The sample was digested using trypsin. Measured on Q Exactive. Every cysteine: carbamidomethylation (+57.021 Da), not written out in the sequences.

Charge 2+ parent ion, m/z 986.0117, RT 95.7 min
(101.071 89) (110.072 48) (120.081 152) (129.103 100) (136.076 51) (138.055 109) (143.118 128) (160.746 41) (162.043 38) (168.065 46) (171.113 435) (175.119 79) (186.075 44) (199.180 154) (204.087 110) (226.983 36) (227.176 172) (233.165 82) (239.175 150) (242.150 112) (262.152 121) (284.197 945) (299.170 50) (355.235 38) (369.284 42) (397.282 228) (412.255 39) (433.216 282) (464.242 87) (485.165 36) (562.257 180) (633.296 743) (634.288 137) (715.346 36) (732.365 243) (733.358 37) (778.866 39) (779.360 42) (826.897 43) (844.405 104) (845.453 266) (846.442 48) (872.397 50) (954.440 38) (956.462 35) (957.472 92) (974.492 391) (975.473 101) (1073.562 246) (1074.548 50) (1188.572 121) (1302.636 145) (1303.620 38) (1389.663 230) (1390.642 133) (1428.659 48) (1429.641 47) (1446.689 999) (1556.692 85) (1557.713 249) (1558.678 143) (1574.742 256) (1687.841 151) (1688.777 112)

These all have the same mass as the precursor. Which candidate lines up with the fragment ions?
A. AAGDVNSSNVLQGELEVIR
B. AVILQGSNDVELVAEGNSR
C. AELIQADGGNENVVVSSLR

Candidate B. b and y ions with a match: 1 for A, 17 for B and 1 for C.

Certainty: near certain
Fragment annotation: imm(Q) 101.071, a2 143.118, b2 171.113, y1 175.119, IL-CO internal 199.180, IL internal 227.176, LQ internal 242.150, y2 262.152, b3 284.197, LQG internal 299.170, ILQ internal 355.235, a4 369.284, b4 397.282, ILQG internal 412.255, y4 433.216, y5 562.257, y6 633.296, y7 732.365, y15-H2O^2 778.866, y15-NH3^2 779.360, y8 845.453, y9-NH3 957.472, y9 974.492, y10 1073.562, y12 1302.636, y13 1389.663, y14 1446.689, y15-NH3 1557.713, y15 1574.742, y16 1687.841